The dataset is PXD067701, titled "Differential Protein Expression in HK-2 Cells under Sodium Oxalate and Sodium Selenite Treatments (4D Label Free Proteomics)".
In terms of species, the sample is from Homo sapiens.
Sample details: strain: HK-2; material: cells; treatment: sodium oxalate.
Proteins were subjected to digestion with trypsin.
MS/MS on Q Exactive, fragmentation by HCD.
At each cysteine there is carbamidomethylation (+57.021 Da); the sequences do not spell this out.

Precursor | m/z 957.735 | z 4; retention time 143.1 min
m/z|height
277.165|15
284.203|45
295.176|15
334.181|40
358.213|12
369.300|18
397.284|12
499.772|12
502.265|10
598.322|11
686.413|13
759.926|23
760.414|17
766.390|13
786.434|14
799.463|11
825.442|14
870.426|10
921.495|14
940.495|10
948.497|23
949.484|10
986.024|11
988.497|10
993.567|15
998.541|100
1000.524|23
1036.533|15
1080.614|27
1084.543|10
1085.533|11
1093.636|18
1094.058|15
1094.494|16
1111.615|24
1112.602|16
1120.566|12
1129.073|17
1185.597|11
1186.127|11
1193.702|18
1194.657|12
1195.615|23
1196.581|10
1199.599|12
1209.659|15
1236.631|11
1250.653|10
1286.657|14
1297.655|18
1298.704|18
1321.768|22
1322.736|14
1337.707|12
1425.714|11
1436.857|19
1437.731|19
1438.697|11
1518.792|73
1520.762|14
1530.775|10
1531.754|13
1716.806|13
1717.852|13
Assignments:
- 686.41: y6+
- 993.57: y9+ +GHL
- 1080.61: y10+ +S
- 1193.70: y11+ +L
- 1321.77: y13+ +GA
- 921.50: y17++
- 986.02: y18++ +E
- 1036.53: y19++ +T
- 1129.07: y21++ +AN
- 1185.60: y22++ +L
- 1437.73: y26++
- 334.18: b3+ +GYL
- 1084.54: y20-H2O++
- 1120.57: y21-NH3++
- 502.27: b5-H2O+
Leading candidate: GYLVSVDGYMNMQLANTEEYIDGALSGHLGEVLIR
Reliability: 90%
Modified residues: none; Chemical formula: C168H263N43O55S2; Calculated monoisotopic mass: 3826.8546 Da; Share of listed intensity explained: 22%; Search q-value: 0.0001; Taxon: Homo sapiens; Neutral mass: 3826.911 Da; Order not fixed by the main ion series: G1-L3, V4-Y9, M10-Q13, A15-N16, E19-D22, G23-A24, G27-L29, G30-R35